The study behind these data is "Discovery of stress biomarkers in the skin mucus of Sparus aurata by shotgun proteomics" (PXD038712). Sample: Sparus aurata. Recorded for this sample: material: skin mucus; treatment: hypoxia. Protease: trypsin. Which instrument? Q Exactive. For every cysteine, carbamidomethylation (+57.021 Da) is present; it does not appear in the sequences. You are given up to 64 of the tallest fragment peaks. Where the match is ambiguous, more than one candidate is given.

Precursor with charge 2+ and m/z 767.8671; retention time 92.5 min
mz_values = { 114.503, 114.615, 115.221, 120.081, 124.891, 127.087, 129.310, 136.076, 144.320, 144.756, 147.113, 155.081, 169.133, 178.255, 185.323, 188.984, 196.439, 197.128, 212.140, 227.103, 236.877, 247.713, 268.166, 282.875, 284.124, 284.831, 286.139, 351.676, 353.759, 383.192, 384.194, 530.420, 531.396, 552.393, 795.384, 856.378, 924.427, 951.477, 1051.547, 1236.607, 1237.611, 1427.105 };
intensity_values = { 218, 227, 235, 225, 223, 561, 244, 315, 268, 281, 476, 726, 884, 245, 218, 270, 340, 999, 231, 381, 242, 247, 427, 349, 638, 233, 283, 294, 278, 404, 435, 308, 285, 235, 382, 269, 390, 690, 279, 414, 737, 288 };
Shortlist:
#1 GPEVDIEGSEFDIK - 0.90
PTMs: none | Formula: C67H103N15O26 | Theoretical neutral mass: 1533.7199 Da | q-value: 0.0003 | From protein: AHNAK nucleoprotein (AHNAK, A0A671VWS5) | Order taken from the database: G1-P2, D5-I6, G8-I13
Ions assigned:
  147.113 y1
  795.384 y7
  924.427 y8
  155.081 b2
  284.124 b3
  383.192 b4
  127.087 a2
  120.081 immonium F